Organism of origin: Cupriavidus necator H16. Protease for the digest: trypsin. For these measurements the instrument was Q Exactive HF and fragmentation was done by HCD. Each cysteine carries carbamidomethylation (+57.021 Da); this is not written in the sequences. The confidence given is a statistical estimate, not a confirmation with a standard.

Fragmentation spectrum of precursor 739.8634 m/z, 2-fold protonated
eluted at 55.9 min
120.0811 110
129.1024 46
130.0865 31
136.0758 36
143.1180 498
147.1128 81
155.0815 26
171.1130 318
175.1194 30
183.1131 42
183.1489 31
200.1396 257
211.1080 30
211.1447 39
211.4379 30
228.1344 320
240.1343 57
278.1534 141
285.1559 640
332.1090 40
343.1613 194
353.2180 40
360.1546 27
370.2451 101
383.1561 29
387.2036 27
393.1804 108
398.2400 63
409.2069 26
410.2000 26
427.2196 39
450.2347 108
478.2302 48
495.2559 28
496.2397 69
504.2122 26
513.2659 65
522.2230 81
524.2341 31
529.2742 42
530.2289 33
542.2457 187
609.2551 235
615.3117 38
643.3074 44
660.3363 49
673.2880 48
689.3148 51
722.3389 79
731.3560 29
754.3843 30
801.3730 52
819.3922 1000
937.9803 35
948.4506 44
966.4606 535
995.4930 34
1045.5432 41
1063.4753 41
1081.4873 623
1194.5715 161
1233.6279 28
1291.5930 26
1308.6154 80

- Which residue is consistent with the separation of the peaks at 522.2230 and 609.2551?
  The spacing of 87.0321 matches serine (S), whose residue mass is 87.0320.

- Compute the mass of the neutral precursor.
  Using (m/z − 1.00728) × 2, the mass is 1477.712 Da.

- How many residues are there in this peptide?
  Length: 13 residues.

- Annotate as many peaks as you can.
  147.1128: y1, 278.1534: y2, 393.1804: y3, 522.2230: y4, 609.2551: y5, 722.3389: y6, 819.3922: y7, 410.2000: y7²⁺, 966.4606: y8, 1081.4873: y9, 1194.5715: y10, 1308.6154: y11, 171.1130: b2, 285.1559: b3, 398.2400: b4, 513.2659: b5, 660.3363: b6, 129.1024: y1-H2O, 130.0865: y1-NH3, 504.2122: y4-H2O, 948.4506: y8-H2O, 1063.4753: y9-H2O, 1291.5930: y11-NH3, 495.2559: b5-H2O, 496.2397: b5-NH3, 643.3074: b6-NH3, 143.1180: a2, 370.2451: a4, 731.3560: parent-NH3²⁺, 183.1489: PL-CO internal, 200.1396: LN-CO internal, 211.1447: PL internal, 228.1344: LN internal, 332.1090: SED internal, 343.1613: NLD internal, 360.1546: DFP internal, 427.2196: PLSE internal, 542.2457: PLSED internal, 673.2880: PLSEDM internal, 120.0811: imm. F

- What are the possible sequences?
  GLNLDFPLSEDMK (confident, 99%)

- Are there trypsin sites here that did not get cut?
  No missed cleavages.

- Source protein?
  ABC-type transporter, periplasmic component: PAAT family (H16_A0472, Q0KEE9), residues 275 to 287.

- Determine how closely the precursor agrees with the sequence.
  Theoretical m/z 739.8634; mass error 0.0 ppm.

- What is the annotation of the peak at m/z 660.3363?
  Peak at m/z 660.3363, assigned b6: the first 6 residues (GLNLDF), charge 1+.